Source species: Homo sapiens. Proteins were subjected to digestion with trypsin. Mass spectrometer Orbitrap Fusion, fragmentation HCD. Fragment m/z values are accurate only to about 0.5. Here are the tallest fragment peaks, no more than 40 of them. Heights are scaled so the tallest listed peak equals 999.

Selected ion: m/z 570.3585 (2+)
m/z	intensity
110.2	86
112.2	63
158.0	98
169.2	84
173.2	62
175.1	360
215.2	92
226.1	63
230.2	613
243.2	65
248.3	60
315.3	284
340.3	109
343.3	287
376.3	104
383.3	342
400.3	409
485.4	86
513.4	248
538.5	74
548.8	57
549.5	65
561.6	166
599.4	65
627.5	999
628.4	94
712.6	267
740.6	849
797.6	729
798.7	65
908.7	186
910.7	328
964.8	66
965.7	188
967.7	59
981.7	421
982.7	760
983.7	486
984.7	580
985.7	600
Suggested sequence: (+229.16)-LGLNLPAGR
Confidence: uncertain, 50%
Could also be: (+229.16)-IGLNLPAGR - uncertain, 50%
I/L variants: identical fragment masses.
Explained peaks for the first candidate:
175.1 y1
215.2 y2-NH3
315.3 a1
343.3 b1
400.3 y4 or b2
485.4 a3
513.4 y5 or b3
561.6 precursor-H2O++
599.4 a4
627.5 y6
628.4 y6 isotope
712.6 a5
740.6 y7 or b5
797.6 y8
798.7 y8 isotope
908.7 b7
965.7 b8